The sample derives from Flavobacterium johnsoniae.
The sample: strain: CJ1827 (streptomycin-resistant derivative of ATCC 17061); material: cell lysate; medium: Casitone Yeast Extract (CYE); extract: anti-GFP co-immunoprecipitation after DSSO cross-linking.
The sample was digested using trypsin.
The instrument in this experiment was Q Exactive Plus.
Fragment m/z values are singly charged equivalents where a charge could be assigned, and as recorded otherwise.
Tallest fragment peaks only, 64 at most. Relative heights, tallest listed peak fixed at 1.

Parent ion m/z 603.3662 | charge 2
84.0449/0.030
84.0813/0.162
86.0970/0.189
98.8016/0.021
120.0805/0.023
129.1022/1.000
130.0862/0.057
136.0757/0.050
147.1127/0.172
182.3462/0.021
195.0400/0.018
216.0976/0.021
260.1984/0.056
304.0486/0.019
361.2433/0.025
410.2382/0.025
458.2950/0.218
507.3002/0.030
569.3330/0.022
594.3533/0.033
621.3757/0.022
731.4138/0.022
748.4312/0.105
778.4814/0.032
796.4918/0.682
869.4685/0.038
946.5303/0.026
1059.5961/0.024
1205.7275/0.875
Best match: [-17.0265]-QGIKPLQPTLK
Estimated confidence: 99%
Close rivals: none in contention
Modifications: cyclisation to pyroglutamate on the N-terminus | Chemical formula: C56H96N14O15 | Calculated monoisotopic mass: 1204.7180 Da | Explained intensity: 93%
Interpreted peaks:
84.0449/0.030 a1
84.0813/0.162 imm K-NH3
86.0970/0.189 imm L/I
98.8016/0.021 ?
120.0805/0.023 ?
129.1022/1.000 y1-H2O
130.0862/0.057 y1-NH3
136.0757/0.050 ?
147.1127/0.172 y1
182.3462/0.021 ?
195.0400/0.018 ?
216.0976/0.021 ?
260.1984/0.056 y2
304.0486/0.019 ?
361.2433/0.025 y3
410.2382/0.025 b4
458.2950/0.218 y4
507.3002/0.030 ?
569.3330/0.022 y5-NH3
594.3533/0.033 p-H2O++
621.3757/0.022 ?
731.4138/0.022 b7-NH3
748.4312/0.105 b7
778.4814/0.032 y7-H2O
796.4918/0.682 y7
869.4685/0.038 ?
946.5303/0.026 b9
1059.5961/0.024 ?
1205.7275/0.875 p